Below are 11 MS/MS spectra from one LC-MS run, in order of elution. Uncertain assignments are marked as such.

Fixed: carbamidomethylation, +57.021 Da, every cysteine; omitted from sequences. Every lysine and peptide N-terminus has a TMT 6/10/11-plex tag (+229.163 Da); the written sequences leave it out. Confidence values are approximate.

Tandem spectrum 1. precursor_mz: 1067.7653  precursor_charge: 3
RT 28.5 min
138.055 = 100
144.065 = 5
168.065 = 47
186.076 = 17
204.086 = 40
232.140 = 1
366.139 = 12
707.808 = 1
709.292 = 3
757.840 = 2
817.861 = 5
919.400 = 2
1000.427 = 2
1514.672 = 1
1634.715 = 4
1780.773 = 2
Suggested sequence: N[Glycan:HexNAc4Hex5Fuc1]YTDCTSEGR as its M+1 isotope
Posterior probability: 0.90
Organism: Mus musculus
Residues the ladder does not order: N1-D4, C5-E8, G9-R10
Explained peaks:
* 138.055 = ox HexNAc fragment
* 144.065 = ox HexNAc fragment
* 168.065 = ox HexNAc-2H2O
* 186.076 = ox HexNAc-H2O
* 204.086 = ox HexNAc
* 232.140 = y2
* 366.139 = ox HexHexNAc
* 709.292 = y6
* 817.861 = Y1(2+)
* 919.400 = Y2(2+)
* 1000.427 = Y3(2+)
* 1634.715 = Y1
* 1780.773 = Y1+Fuc

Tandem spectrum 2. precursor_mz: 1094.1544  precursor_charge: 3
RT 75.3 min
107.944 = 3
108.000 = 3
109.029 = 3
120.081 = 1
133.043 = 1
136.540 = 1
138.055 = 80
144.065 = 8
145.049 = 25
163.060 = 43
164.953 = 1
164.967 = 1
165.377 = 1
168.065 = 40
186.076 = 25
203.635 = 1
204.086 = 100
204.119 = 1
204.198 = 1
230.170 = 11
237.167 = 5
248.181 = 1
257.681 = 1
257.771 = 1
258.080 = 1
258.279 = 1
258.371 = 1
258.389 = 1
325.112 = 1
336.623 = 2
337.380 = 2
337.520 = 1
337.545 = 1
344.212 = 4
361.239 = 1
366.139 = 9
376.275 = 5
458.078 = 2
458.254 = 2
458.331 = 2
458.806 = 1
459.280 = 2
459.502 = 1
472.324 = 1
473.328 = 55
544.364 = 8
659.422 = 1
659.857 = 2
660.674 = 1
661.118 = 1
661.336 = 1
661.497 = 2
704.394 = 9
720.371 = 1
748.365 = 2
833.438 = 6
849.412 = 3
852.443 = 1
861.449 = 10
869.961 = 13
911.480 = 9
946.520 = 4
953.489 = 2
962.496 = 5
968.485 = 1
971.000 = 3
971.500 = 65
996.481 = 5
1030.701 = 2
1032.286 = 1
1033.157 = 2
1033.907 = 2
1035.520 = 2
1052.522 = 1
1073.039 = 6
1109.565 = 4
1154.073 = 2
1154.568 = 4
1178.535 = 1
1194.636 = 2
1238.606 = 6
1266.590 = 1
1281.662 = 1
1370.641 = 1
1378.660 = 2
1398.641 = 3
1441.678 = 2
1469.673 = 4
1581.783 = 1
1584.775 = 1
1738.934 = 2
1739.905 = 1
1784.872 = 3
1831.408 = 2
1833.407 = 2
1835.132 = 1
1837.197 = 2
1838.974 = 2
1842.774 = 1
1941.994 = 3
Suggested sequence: unassigned

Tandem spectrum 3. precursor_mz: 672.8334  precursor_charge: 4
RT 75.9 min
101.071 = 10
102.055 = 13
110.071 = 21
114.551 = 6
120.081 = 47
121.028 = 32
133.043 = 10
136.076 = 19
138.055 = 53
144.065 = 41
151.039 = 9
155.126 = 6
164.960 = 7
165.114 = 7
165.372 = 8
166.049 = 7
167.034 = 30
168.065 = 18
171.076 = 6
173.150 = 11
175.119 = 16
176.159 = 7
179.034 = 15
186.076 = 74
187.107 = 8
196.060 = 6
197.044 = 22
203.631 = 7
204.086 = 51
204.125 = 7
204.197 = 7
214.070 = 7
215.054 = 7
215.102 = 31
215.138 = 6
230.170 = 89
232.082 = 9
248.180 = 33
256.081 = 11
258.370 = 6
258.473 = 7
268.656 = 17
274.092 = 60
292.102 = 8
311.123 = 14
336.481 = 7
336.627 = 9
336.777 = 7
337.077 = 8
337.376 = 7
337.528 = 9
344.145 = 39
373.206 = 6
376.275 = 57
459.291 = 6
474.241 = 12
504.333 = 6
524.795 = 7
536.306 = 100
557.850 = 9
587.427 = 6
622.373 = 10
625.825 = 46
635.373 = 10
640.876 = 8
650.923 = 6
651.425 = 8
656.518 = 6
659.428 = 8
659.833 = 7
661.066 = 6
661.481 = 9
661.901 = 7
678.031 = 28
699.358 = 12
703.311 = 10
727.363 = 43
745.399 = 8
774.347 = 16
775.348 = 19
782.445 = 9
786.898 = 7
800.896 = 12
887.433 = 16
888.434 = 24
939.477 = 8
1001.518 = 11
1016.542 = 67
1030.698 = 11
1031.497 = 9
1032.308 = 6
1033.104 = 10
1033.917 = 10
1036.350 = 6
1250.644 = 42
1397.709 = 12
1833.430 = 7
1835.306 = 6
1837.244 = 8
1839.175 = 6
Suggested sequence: KTCAESDFVCK, carrying O-linked sugar of composition HexNAc1Hex1NeuAc1 (+656.228 Da) at an undetermined site
Posterior probability: 0.90
Explained peaks:
* 102.055 = E immonium
* 120.081 = F immonium
* 133.043 = C(cam) immonium
* 138.055 = ox HexNAc fragment
* 144.065 = ox HexNAc fragment
* 168.065 = ox HexNAc-2H2O
* 186.076 = ox HexNAc-H2O
* 204.086 = ox HexNAc
* 230.170 = cleaved tag
* 268.656 = y2(2+)
* 274.092 = ox NeuAc-H2O
* 292.102 = ox NeuAc
* 376.275 = y1
* 524.795 = b5(2+)
* 536.306 = y2
* 587.427 = b1
* 625.825 = b7(2+)
* 635.373 = y3
* 678.031 = Y0(3+)
* 699.358 = b8(2+)
* 782.445 = y4
* 1016.542 = Y0(2+)
* 1250.644 = b7
* 1397.709 = b8

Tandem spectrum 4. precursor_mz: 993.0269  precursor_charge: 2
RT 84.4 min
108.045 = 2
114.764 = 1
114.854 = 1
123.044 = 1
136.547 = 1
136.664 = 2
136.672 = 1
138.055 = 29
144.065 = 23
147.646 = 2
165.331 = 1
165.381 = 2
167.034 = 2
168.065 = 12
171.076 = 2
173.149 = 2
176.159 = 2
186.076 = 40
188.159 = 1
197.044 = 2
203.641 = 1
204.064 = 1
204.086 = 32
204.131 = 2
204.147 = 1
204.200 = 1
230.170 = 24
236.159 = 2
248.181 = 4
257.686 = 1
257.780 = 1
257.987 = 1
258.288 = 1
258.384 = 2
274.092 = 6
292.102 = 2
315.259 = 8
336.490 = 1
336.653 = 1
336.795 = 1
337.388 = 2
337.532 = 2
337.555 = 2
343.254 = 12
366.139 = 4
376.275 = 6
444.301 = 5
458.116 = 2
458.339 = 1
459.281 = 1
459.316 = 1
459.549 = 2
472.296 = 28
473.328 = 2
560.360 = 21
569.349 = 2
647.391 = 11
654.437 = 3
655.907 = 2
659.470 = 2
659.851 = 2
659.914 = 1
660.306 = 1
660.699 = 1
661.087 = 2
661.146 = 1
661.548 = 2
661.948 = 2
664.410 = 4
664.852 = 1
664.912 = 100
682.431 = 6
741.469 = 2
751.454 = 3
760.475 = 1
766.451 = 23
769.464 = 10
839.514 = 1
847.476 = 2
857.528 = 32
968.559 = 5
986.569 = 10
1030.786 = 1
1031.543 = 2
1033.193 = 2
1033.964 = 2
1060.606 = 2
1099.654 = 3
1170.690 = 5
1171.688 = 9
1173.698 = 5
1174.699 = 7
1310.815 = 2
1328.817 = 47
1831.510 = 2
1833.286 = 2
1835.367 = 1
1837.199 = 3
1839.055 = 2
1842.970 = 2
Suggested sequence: IEPLSPSK with O-linked sugar of composition HexNAc1Hex1NeuAc1 (+656.228 Da); the site is not settled
Posterior probability: 0.90
Explained peaks:
* 138.055 = ox HexNAc fragment
* 144.065 = ox HexNAc fragment
* 168.065 = ox HexNAc-2H2O
* 186.076 = ox HexNAc-H2O
* 204.086 = ox HexNAc
* 230.170 = cleaved tag
* 274.092 = ox NeuAc-H2O
* 292.102 = ox NeuAc
* 315.259 = a1
* 343.254 = b1
* 366.139 = ox HexHexNAc
* 376.275 = y1
* 444.301 = a2
* 472.296 = b2
* 560.360 = y3
* 569.349 = b3
* 647.391 = y4
* 654.437 = a4
* 664.912 = Y0(2+)
* 682.431 = b4
* 741.469 = a5
* 751.454 = b5-18
* 760.475 = y5
* 766.451 = Y1(2+)
* 769.464 = b5
* 839.514 = y6-18
* 857.528 = y6
* 968.559 = y7-18
* 986.569 = y7
* 1328.817 = Y0

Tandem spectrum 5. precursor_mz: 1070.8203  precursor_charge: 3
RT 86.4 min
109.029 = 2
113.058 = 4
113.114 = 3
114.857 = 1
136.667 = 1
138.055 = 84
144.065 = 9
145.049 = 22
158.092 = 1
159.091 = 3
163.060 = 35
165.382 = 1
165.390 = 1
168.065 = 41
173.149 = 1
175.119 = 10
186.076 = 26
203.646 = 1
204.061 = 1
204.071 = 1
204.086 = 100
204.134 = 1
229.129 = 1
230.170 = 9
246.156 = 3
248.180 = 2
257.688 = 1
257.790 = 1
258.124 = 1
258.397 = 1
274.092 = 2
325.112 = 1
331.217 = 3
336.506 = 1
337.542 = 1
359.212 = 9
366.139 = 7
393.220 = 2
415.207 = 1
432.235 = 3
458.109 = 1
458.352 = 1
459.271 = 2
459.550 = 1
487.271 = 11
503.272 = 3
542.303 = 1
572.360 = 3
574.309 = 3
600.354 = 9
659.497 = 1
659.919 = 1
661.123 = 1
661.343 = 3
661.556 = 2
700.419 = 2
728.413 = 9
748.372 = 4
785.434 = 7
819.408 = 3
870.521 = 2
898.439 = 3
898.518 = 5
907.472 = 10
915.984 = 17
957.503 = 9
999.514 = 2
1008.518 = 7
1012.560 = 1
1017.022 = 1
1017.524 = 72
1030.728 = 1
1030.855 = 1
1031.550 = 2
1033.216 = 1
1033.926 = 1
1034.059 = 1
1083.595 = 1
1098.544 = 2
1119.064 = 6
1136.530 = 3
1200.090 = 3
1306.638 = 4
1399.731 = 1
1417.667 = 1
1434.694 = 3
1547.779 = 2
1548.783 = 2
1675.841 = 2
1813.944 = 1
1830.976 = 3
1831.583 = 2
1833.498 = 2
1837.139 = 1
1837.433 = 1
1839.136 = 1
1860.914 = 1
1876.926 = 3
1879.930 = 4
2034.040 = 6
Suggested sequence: EQLQGIN[Glycan:HexNAc2Hex6]ASSAAWAR as its M+1 isotope
Posterior probability: 0.90
Residues the ladder does not order: none
Explained peaks:
* 138.055 = ox HexNAc fragment
* 144.065 = ox HexNAc fragment
* 158.092 = y1-17
* 159.091 = W immonium
* 168.065 = ox HexNAc-2H2O
* 175.119 = y1
* 186.076 = ox HexNAc-H2O
* 204.086 = ox HexNAc
* 229.129 = y2-17
* 230.170 = cleaved tag
* 246.156 = y2
* 258.124 = int AW
* 331.217 = a1
* 359.212 = b1
* 366.139 = ox HexHexNAc
* 415.207 = y3-17
* 432.235 = y3
* 459.271 = a2
* 487.271 = b2
* 503.272 = y4
* 572.360 = a3
* 574.309 = y5
* 600.354 = b3
* 661.343 = y6
* 700.419 = a4
* 728.413 = b4
* 748.372 = y7
* 785.434 = b5
* 819.408 = y8
* 870.521 = a6
* 898.518 = b6
* 915.984 = Y0(2+)
* 1012.560 = b7
* 1017.524 = Y1(2+)
* 1083.595 = b8
* 1119.064 = Y2(2+)
* 1200.090 = Y3(2+)
* 1399.731 = b12
* 1830.976 = Y0
* 2034.040 = Y1

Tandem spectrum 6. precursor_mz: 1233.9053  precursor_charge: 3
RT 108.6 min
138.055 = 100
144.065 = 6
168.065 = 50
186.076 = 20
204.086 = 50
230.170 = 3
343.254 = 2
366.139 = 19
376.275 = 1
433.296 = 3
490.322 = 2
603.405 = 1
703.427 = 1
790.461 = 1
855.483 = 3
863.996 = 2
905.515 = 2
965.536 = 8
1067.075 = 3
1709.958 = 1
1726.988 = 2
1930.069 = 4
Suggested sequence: LFLGNYSGNVGK carrying about 1972 Da of N-glycan of unsettled composition, taking the precursor as the M+1 isotope peak
Posterior probability: 0.90
Explained peaks:
* 138.055 = ox HexNAc fragment
* 144.065 = ox HexNAc fragment
* 168.065 = ox HexNAc-2H2O
* 186.076 = ox HexNAc-H2O
* 204.086 = ox HexNAc
* 230.170 = cleaved tag
* 343.254 = b1
* 366.139 = ox HexHexNAc
* 376.275 = y1
* 433.296 = y2
* 490.322 = b2
* 603.405 = b3
* 703.427 = y5
* 790.461 = y6
* 863.996 = Y0(2+)
* 965.536 = Y1(2+)
* 1067.075 = Y2(2+)
* 1726.988 = Y0
* 1930.069 = Y1

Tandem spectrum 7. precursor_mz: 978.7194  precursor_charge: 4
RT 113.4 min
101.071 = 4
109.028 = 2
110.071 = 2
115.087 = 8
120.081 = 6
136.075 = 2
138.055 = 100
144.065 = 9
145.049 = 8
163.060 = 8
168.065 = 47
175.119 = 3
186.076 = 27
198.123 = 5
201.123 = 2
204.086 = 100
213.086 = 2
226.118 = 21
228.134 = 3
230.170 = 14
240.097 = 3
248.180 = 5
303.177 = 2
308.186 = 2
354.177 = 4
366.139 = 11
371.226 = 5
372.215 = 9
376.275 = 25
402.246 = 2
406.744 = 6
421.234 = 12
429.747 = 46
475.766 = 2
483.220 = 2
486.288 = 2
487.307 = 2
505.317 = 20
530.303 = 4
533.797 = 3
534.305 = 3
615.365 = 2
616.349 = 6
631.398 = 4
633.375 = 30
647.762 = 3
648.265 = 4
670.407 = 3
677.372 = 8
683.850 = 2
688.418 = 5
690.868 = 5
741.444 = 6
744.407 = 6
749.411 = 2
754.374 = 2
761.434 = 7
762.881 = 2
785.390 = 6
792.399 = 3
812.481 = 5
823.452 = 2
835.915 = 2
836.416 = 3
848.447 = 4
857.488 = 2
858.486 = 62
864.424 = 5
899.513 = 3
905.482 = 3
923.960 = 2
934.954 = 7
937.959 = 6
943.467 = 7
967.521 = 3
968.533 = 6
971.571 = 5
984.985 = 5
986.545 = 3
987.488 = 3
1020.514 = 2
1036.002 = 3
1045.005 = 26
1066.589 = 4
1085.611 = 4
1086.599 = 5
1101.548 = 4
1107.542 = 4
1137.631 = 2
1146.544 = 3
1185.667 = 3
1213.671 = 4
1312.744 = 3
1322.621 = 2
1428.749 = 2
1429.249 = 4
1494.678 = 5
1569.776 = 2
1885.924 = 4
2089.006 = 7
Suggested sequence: YRAEFAVAN[Glycan:HexNAc2Hex4]DTGFVDIPQQEK as its M+1 isotope
Posterior probability: 0.90
Organism: Mus musculus
Residues the ladder does not order: Y1-E4, F5-A6, N9-D10, T11-G12
Explained peaks:
* 101.071 = Q immonium
* 120.081 = F immonium
* 136.075 = Y immonium
* 138.055 = ox HexNAc fragment
* 144.065 = ox HexNAc fragment
* 168.065 = ox HexNAc-2H2O
* 186.076 = ox HexNAc-H2O
* 198.123 = int PQ-28
* 204.086 = ox HexNAc
* 226.118 = int PQ
* 230.170 = cleaved tag
* 308.186 = y3-18(2+)
* 354.177 = int PQQ
* 366.139 = ox HexHexNAc
* 372.215 = y4-18(2+)
* 376.275 = y1
* 421.234 = y5-17(2+)
* 429.747 = y5(2+)
* 483.220 = int PQQE
* 486.288 = y6(2+)
* 487.307 = y2-18
* 505.317 = y2
* 533.797 = b7(2+)
* 615.365 = y3-18
* 616.349 = y3-17
* 633.375 = y3
* 683.850 = b10(2+)
* 744.407 = y4-17
* 749.411 = b4
* 754.374 = b12-17(2+)
* 761.434 = y4
* 762.881 = b12(2+)
* 836.416 = b13(2+)
* 858.486 = y5
* 934.954 = b15-17(2+)
* 937.959 = Y5(4+)
* 943.467 = b15(2+)
* 967.521 = b6
* 968.533 = b6 M+1
* 971.571 = y6
* 1066.589 = b7
* 1086.599 = y7
* 1137.631 = b8
* 1185.667 = y8
* 1428.749 = Y0(2+)
* 1429.249 = Y0(2+) M+1
* 1885.924 = b15

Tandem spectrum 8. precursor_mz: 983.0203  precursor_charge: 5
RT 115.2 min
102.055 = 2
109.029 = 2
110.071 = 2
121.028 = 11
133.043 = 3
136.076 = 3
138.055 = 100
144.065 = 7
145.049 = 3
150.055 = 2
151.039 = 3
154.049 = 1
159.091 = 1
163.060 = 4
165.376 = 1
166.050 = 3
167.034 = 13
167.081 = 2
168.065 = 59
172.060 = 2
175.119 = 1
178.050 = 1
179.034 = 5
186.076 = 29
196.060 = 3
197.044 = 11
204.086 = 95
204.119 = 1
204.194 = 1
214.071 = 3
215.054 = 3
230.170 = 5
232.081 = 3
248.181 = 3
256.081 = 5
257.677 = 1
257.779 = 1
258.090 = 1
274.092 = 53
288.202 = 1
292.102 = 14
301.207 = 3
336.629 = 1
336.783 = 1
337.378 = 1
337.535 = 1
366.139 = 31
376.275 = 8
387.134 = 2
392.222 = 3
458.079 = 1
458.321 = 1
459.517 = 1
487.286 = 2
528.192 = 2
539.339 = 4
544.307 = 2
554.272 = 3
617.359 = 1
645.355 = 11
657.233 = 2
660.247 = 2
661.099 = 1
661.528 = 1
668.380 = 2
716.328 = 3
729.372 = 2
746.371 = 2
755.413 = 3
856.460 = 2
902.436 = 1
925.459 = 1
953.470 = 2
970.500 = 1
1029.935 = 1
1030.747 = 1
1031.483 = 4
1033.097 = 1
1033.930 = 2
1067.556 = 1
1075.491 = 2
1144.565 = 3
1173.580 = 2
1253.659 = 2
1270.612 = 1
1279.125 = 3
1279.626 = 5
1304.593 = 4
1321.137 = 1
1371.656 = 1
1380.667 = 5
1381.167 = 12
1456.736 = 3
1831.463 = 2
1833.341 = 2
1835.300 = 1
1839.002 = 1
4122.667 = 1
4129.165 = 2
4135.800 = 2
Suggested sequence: AWGTPCELCPSVNTSEYK, glycosylated (about 2353 Da of glycan, composition uncertain), taking the precursor as the M+1 isotope peak
Posterior probability: 0.90
Explained peaks:
* 102.055 = E immonium
* 133.043 = C(cam) immonium
* 136.076 = Y immonium
* 138.055 = ox HexNAc fragment
* 144.065 = ox HexNAc fragment
* 159.091 = W immonium
* 168.065 = ox HexNAc-2H2O
* 186.076 = ox HexNAc-H2O
* 204.086 = ox HexNAc
* 230.170 = cleaved tag
* 258.090 = int PC
* 301.207 = b1
* 366.139 = ox HexHexNAc
* 376.275 = y1
* 387.134 = int PCE
* 487.286 = b2
* 528.192 = ox Hex2HexNAc
* 539.339 = y2
* 544.307 = b3
* 617.359 = a4
* 645.355 = b4
* 660.247 = int PCELC
* 668.380 = y3
* 755.413 = y4
* 856.460 = y5
* 902.436 = b6
* 953.470 = y6-17
* 970.500 = y6
* 1031.483 = b7
* 1144.565 = b8
* 1253.659 = y9
* 1279.125 = Y0(2+)
* 1279.626 = Y0(2+) M+1
* 1304.593 = b9
* 1380.667 = Y1(2+)
* 1381.167 = Y1(2+) M+1

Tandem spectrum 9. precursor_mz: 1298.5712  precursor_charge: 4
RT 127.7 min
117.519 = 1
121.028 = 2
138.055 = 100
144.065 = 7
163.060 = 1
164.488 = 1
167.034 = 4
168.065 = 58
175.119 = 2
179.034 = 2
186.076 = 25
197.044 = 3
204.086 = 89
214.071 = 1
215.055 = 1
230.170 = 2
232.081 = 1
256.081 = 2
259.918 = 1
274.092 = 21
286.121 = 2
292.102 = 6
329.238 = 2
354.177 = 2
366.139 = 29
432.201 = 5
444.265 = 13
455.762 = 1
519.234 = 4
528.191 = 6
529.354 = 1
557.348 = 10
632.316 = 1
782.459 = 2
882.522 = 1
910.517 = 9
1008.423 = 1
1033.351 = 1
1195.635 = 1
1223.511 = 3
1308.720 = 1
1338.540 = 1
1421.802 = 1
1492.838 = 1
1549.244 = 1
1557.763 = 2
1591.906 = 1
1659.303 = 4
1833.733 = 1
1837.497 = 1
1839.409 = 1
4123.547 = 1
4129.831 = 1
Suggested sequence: no reliable match

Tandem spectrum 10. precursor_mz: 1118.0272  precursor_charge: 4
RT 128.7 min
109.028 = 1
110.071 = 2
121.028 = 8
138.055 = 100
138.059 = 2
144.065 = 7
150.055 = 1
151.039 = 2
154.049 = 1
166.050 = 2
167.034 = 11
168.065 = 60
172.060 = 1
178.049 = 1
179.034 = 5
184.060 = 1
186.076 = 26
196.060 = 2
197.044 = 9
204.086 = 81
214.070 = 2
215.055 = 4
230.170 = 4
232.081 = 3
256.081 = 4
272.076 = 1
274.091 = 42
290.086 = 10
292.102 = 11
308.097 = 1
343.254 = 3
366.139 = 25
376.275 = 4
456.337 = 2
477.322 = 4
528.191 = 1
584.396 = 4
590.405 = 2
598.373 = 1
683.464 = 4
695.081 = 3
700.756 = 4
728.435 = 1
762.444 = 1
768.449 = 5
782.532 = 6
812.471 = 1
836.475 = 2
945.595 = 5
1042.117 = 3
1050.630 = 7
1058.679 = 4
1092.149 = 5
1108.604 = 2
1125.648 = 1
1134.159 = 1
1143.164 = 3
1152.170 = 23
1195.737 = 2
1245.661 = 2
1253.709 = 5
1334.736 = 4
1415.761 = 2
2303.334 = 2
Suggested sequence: LLQVVYLHSNNITK, glycosylated (about 2368 Da of glycan, composition uncertain), taking the precursor as the M+1 isotope peak
Posterior probability: 0.90
Explained peaks:
* 110.071 = H immonium
* 138.055 = ox HexNAc fragment
* 144.065 = ox HexNAc fragment
* 168.065 = ox HexNAc-2H2O
* 186.076 = ox HexNAc-H2O
* 204.086 = ox HexNAc
* 230.170 = cleaved tag
* 274.091 = ox NeuAc-H2O
* 292.102 = ox NeuAc
* 343.254 = b1
* 366.139 = ox HexHexNAc
* 376.275 = y1
* 456.337 = b2
* 477.322 = y2
* 528.191 = ox Hex2HexNAc
* 584.396 = b3
* 590.405 = y3
* 598.373 = b8(2+)
* 683.464 = b4
* 700.756 = Y0(3+)
* 768.449 = Y1(3+)
* 782.532 = b5
* 812.471 = b12(2+)
* 945.595 = b6
* 1050.630 = Y0(2+)
* 1058.679 = b7
* 1152.170 = Y1(2+)
* 1195.737 = b8
* 1253.709 = Y2(2+)
* 1334.736 = Y3(2+)
* 1415.761 = Y4(2+)
* 2303.334 = Y1

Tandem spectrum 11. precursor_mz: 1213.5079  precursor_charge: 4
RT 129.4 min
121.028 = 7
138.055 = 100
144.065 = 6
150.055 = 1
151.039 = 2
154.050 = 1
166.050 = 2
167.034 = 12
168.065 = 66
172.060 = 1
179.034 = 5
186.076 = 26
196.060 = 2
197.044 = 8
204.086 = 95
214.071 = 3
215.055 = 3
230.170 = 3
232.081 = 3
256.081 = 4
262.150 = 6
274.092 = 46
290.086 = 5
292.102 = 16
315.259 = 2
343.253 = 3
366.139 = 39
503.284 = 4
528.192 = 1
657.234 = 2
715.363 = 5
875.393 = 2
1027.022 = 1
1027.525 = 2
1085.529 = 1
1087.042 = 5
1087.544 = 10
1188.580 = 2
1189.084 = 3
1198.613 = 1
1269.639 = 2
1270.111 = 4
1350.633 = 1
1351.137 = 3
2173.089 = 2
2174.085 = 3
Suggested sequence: LCPDCPLLAPLNDSR with an N-glycan of about 2880 Da, composition not settled, taking the precursor as the M+1 isotope peak
Posterior probability: 0.90
Explained peaks:
* 138.055 = ox HexNAc fragment
* 144.065 = ox HexNAc fragment
* 168.065 = ox HexNAc-2H2O
* 186.076 = ox HexNAc-H2O
* 204.086 = ox HexNAc
* 230.170 = cleaved tag
* 262.150 = y2
* 315.259 = a1
* 343.253 = b1
* 366.139 = ox HexHexNAc
* 503.284 = b2
* 528.192 = ox Hex2HexNAc
* 715.363 = b4
* 875.393 = b5
* 1085.529 = b7
* 1087.042 = Y1(2+)
* 1087.544 = Y1(2+) M+1
* 1188.580 = Y2(2+)
* 1189.084 = Y2(2+) M+1
* 1198.613 = b8
* 1269.639 = b9
* 1350.633 = Y4(2+)
* 1351.137 = Y4(2+) M+1
* 2173.089 = Y1
* 2174.085 = Y1 M+1

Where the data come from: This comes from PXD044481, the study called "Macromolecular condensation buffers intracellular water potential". Sample from Mus musculus. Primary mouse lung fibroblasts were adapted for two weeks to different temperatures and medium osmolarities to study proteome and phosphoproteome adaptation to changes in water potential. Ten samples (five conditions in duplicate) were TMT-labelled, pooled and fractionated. The sample: material: primary lung fibroblasts; tmt channels: control, hypoosmotic, hyperosmotic, low temperature, high temperature (duplicates) mixed in one run. Proteolysis: trypsin. Fragmentation: HCD; instrument: Q Exactive.